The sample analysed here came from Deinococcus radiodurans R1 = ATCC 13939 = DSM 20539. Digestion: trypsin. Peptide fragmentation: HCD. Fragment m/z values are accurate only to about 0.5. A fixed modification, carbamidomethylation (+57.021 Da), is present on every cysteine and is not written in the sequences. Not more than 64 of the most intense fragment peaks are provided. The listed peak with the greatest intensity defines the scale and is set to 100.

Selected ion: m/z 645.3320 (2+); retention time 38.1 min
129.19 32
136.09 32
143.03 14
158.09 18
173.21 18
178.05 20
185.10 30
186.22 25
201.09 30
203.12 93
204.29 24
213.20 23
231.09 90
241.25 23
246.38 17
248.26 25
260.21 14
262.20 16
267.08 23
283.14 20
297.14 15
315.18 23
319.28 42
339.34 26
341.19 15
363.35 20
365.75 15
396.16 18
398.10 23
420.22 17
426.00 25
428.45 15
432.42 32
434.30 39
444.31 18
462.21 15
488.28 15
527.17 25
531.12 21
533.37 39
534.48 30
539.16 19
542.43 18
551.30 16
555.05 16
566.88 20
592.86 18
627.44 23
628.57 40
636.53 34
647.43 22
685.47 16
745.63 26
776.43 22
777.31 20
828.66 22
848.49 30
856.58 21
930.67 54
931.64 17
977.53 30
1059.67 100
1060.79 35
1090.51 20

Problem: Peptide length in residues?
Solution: The peptide has 12 residues.

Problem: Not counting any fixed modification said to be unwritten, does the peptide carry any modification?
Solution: Nope.

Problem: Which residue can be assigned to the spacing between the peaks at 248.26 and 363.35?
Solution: The match is aspartate (D): gap 115.09, residue mass 115.03.

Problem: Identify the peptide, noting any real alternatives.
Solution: TEEGQVIVADTK (confidence 0.99)

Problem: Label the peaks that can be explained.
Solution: [(129.19, "y1-H2O"), (203.12, "a2"), (213.20, "b2-H2O"), (231.09, "b2"), (248.26, "y2"), (363.35, "y3"), (434.30, "y4"), (533.37, "y5"), (627.44, "b6-NH3"), (636.53, "p-H2O(2+)"), (745.63, "y7"), (856.58, "b8"), (930.67, "y9"), (931.64, "y9 iso1"), (1059.67, "y10"), (1060.79, "y10 iso1")]

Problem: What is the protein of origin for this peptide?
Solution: Restriction endonuclease (DR_B0144, Q9RZI4), residues 344 to 355.

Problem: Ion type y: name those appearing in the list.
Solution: y2, y3, y4, y5, y7, y9 and y10.

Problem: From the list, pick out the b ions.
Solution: b2 and b8.